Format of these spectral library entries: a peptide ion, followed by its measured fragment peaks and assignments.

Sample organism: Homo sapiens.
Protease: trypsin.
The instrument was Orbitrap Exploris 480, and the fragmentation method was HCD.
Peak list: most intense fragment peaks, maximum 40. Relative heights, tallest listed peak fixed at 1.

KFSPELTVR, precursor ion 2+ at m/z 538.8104
mz=120.081 intensity=0.141 id=imm. F
mz=129.102 intensity=1.000
mz=130.087 intensity=0.049
mz=131.082 intensity=0.036
mz=136.075 intensity=0.064
mz=147.113 intensity=0.076
mz=157.134 intensity=0.210
mz=171.113 intensity=0.071
mz=173.128 intensity=0.042 id=internal-TV-28
mz=175.119 intensity=0.235 id=y(1)
mz=185.128 intensity=0.170
mz=187.107 intensity=0.042
mz=201.123 intensity=0.040 id=internal-TV
mz=217.137 intensity=0.114
mz=227.005 intensity=0.038
mz=227.102 intensity=0.055 id=internal-PE
mz=231.149 intensity=0.092
mz=258.147 intensity=0.050
mz=259.143 intensity=0.043 id=b(2)-17
mz=276.171 intensity=0.102 id=b(2)
mz=357.711 intensity=0.070 id=y(6)^2+
mz=363.204 intensity=0.057 id=b(3)
mz=488.322 intensity=0.084 id=y(4)
mz=529.805 intensity=0.051 id=prec-18^2+
mz=530.301 intensity=0.053
mz=617.362 intensity=0.046 id=y(5)
mz=618.318 intensity=0.045
mz=640.287 intensity=0.046
mz=658.299 intensity=0.041
mz=705.355 intensity=0.084
mz=714.415 intensity=0.479 id=y(6)
mz=721.370 intensity=0.037
mz=732.353 intensity=0.039
mz=783.436 intensity=0.047 id=y(7)-18
mz=792.384 intensity=0.200
mz=801.446 intensity=0.745 id=y(7)
mz=831.424 intensity=0.060
mz=832.375 intensity=0.039
mz=891.452 intensity=0.148
mz=948.515 intensity=0.525 id=y(8)
Posterior probability: 0.99

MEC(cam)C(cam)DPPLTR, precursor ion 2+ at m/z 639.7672
mz=129.103 intensity=0.059
mz=131.081 intensity=0.089
mz=133.043 intensity=0.142 id=imm. C(cam)
mz=159.077 intensity=0.118
mz=169.097 intensity=0.059
mz=175.120 intensity=0.073 id=y(1)
mz=178.063 intensity=0.051
mz=187.929 intensity=0.043
mz=188.074 intensity=0.050
mz=227.009 intensity=0.134
mz=233.096 intensity=0.140 id=a(2)
mz=260.088 intensity=0.057
mz=261.091 intensity=0.122 id=b(2)
mz=371.235 intensity=0.062 id=y(3)-18
mz=421.120 intensity=0.092 id=b(3)
mz=436.098 intensity=0.112 id=internal-C(cam)C(cam)D
mz=486.304 intensity=0.062 id=y(4)
mz=583.355 intensity=1.000 id=y(5)
mz=637.995 intensity=0.044
mz=698.945 intensity=0.050
mz=741.463 intensity=0.107
mz=964.461 intensity=0.056
mz=1018.457 intensity=0.143 id=y(8)
Posterior probability: 0.99

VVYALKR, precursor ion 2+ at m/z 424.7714
mz=120.081 intensity=0.112
mz=129.102 intensity=0.105
mz=136.076 intensity=0.209 id=imm. Y
mz=143.118 intensity=0.120
mz=145.097 intensity=0.019
mz=147.112 intensity=0.020
mz=158.092 intensity=0.015 id=y(1)-17
mz=165.015 intensity=0.016
mz=171.113 intensity=0.049
mz=171.149 intensity=0.675 id=a(2)
mz=173.128 intensity=0.014
mz=175.119 intensity=0.184 id=y(1)
mz=199.122 intensity=0.014
mz=199.144 intensity=0.198 id=b(2)
mz=204.134 intensity=0.045
mz=207.112 intensity=0.037 id=internal-YA-28
mz=219.150 intensity=0.019
mz=227.005 intensity=0.024
mz=235.109 intensity=0.038 id=internal-YA
mz=235.141 intensity=0.040
mz=242.186 intensity=0.016 id=internal-LK
mz=244.170 intensity=0.033 id=y(4)^2+
mz=247.143 intensity=0.019
mz=263.139 intensity=0.020 id=internal-VY
mz=286.188 intensity=0.025 id=y(2)-17
mz=303.214 intensity=0.024 id=y(2)
mz=319.161 intensity=0.084
mz=325.703 intensity=0.183 id=y(5)^2+
mz=362.209 intensity=0.015 id=b(3)
mz=375.236 intensity=0.086 id=y(6)^2+
mz=399.269 intensity=0.017 id=y(3)-17
mz=416.297 intensity=0.099 id=y(3)
mz=432.245 intensity=0.040
mz=472.283 intensity=0.015
mz=487.334 intensity=0.254 id=y(4)
mz=579.307 intensity=0.034
mz=633.371 intensity=0.061 id=y(5)-17
mz=650.398 intensity=1.000 id=y(5)
mz=678.382 intensity=0.027
mz=749.467 intensity=0.149 id=y(6)
Posterior probability: 0.99